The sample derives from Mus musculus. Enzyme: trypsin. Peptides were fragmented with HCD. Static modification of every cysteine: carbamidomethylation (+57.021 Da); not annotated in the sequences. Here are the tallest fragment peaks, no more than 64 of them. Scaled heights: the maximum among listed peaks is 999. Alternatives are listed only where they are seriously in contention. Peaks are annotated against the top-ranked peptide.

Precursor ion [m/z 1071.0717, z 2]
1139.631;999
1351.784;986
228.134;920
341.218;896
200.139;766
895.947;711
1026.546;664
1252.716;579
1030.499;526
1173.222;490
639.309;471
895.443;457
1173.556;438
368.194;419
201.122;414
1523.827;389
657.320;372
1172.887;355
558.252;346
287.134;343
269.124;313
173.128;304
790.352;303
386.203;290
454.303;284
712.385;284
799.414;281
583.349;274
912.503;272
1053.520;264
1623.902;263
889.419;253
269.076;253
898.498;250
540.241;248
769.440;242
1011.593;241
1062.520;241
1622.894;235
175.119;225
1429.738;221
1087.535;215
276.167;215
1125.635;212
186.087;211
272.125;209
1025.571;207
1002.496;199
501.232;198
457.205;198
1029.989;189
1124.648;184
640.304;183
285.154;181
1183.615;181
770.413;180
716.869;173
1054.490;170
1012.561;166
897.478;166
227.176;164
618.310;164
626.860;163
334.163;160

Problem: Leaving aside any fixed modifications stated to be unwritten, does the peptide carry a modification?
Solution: Modifications to report: none.

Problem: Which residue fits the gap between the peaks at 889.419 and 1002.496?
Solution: Gap of 113.077 observed, consistent with residue mass 113.084 for leucine or isoleucine (L/I).

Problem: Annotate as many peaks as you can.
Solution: 334.163 is y3, 618.310 is y6, 790.352 is y8, 889.419 is y9, 1002.496 is y10, 1429.738 is y14, 228.134 is b2, 341.218 is b3, 454.303 is b4, 583.349 is b5, 712.385 is b6, 1026.546 is b9, 1139.631 is b10, 1252.716 is b11, 626.860 is b11(2+), 1351.784 is b12, 1523.827 is b14, 1622.894 is b15, 501.232 is y5-18, 200.139 is a2, 173.128 is int. TV-28, 186.087 is int. GQ, 201.122 is int. TV, 227.176 is int. II, 269.124 is int. GQT-18, 272.125 is int. VGD, 285.154 is int. VGQ, 287.134 is int. GQT, 386.203 is int. VGQT, 1623.902 is b15 M+1

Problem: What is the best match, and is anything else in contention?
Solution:
1. NIILEEGKEILVGDVGQTVD (confidence 0.99)

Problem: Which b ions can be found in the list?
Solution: b2, b3, b4, b5, b6, b9, b10, b11, b12, b14 and b15.